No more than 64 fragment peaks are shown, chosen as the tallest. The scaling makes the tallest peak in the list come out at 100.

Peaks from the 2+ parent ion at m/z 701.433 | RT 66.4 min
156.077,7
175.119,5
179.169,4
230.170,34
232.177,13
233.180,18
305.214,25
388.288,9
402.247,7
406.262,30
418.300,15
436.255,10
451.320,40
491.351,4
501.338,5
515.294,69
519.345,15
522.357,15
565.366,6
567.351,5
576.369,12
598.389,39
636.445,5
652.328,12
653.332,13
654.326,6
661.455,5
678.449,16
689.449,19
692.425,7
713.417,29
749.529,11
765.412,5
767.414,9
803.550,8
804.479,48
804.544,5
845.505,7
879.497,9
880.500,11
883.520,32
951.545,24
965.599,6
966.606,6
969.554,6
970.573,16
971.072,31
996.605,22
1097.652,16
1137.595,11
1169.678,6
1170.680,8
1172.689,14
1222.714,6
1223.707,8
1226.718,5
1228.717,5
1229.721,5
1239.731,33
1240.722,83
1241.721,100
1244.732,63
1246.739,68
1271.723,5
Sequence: [TMTpro]-TIGIDFK[TMTpro]
Certainty: very strong
Runners-up: nothing close
Modifications: a TMTpro tag on the N-terminus and a TMTpro tag on K7; Intensity explained: 30%; Backbone bonds with an ion: 6 of 6; Neutral mass: 1400.851 Da; Specificity: one end was not made by the enzyme; Residues whose order the peaks leave open: none
Ions assigned:
  451.320 y1
  598.389 y2
  713.417 y3
  883.520 y5
  996.605 y6
  406.262 b1
  519.345 b2
  576.369 b3
  689.449 b4
  804.479 b5
  951.545 b6
  501.338 b2-H2O
  491.351 a2
  661.455 a4
  692.425 precursor-H2O++
  305.214 tag ion

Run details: Sample source (organism): Mus musculus. The enzyme used for digestion was trypsin. The technique used to fragment the peptides was HCD.